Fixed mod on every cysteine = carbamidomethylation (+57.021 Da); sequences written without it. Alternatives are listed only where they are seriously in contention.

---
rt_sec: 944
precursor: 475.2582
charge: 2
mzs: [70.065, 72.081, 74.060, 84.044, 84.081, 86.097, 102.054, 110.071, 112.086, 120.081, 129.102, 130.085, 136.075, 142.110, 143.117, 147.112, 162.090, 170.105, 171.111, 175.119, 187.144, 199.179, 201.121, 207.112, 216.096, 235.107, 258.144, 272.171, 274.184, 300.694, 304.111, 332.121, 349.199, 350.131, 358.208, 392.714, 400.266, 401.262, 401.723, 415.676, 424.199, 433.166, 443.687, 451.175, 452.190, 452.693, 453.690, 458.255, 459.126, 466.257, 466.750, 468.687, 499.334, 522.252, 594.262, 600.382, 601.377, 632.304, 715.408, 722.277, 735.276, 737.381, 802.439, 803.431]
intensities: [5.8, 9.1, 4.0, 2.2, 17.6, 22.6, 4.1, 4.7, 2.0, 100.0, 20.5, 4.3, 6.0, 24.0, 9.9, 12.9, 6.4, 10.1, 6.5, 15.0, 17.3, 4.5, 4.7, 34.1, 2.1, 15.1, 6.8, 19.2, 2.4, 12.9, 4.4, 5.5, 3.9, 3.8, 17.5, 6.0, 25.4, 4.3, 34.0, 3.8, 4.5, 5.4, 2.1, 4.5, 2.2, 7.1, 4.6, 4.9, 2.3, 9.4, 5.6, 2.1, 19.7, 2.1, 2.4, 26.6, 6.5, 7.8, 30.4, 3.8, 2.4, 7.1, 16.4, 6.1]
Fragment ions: y(1) = 175.119; y(2) = 272.171; y(3) = 400.266; y(4) = 499.334; y(5) = 600.382; y(5)++ = 300.694; y(6) = 715.408; y(6)++ = 358.208; y(7) = 802.439; y(7)++ = 401.723; b(2) = 235.107; b(3) = 350.131; y(6)-H2O++ = 349.199; y(7)-H2O++ = 392.714; b(3)-H2O = 332.121; b(4)-H2O = 433.166; a(2) = 207.112; precursor-H2O++ = 466.257; int. TV = 201.121; int. SDT = 304.111; Imm-P = 70.065; Imm-V = 72.081; Imm-T = 74.060; Imm-K-NH3 = 84.081; Imm-R-NH3 = 112.086; Imm-F = 120.081
Best hit: FSDTVKPR, probability 0.99
Chemical formula: C42H68N12O13 | Monoisotopic mass: 948.5029 Da | Error: -1.1 ppm | Share of listed intensity explained: 64% | Taxon: Nasonia vitripennis | Observed mass: 948.502 Da | Residues whose order the peaks leave open: none

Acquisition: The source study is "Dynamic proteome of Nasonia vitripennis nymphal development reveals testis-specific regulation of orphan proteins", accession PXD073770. The sample analysed here came from Nasonia vitripennis. The digest was prepared with trypsin. Run on Q Exactive HF.